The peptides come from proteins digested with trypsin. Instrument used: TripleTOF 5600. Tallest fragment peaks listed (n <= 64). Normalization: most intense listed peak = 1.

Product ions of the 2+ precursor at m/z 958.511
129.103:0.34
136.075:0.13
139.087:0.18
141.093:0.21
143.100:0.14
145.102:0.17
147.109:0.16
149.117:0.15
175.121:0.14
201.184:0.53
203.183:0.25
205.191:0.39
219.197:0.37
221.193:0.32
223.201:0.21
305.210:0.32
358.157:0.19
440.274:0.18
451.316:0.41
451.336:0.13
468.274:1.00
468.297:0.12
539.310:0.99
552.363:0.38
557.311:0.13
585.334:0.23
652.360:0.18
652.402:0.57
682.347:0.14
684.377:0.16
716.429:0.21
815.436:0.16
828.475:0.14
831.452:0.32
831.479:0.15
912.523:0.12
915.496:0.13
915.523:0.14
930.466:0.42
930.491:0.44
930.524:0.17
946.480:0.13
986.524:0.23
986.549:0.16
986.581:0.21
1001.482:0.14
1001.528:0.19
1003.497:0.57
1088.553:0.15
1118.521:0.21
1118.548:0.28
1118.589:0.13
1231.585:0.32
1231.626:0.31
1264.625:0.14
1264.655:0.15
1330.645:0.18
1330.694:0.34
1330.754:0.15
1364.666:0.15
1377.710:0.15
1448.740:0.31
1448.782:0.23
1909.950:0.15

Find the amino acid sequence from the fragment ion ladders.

A neutral mass of 1915.007 Da follows from the precursor at m/z 958.511 with charge 2+.

The y ions, taken from the C-terminus, build up from water plus a proton (19.018):
y1 451.316: +432.298 = K(+304.21)
y2 552.363: +101.047 = T
y4 828.475: +276.112 = maybe E + F; order not shown
y5 915.496: +87.021 = S
y6 986.549: +71.053 = A
y8 1264.625: +278.076 = maybe D + Y, or M + M(+15.99); order not shown
y9 1377.710: +113.085 = L/I
y10 1448.740: +71.030 = A
Last y -> MH+ (whole peptide): 467.27 = Y with the terminal +304.21

b series, N-terminal residue first, counted from a proton (1.007):
b1 468.274: +467.267 = Y with the terminal +304.21
b2 539.310: +71.036 = A
b3 652.402: +113.092 = L/I
b5 930.491: +278.089 = maybe D + Y, or F + M, or M + M(+15.99); order not shown
b6 1001.528: +71.037 = A
b7 1088.553: +87.025 = S
b9 1364.666: +276.113 = maybe E + F; order not shown
Remaining mass between the last b ion and MH+ - H2O: 533.34 = maybe K(+304.21) + T; order not shown

These singly charged ions give only part of the sequence: [iTRAQ8plex]-YAL(278.089 Da)AS(276.113 Da)TK[iTRAQ8plex]. Mass does not tell L from I, so L stands for either.

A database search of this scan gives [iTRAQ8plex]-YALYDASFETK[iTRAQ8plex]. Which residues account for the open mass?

YD accounts for the 278.089 gap (calc. 278.090).
FE accounts for the 276.113 gap (calc. 276.111).
The peptide's calculated mass is 1915.019 Da.

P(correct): 99%
Fragment matches:
136.075,imm(Y)
305.210,whole tag
440.274,a1
451.316,y1
468.274,b1
539.310,b2
552.363,y2
652.402,b3
828.475,y4
915.496,y5
930.491,b5
986.549,y6
1001.528,b6
1088.553,b7
1264.625,y8
1364.666,b9
1377.710,y9
1448.740,y10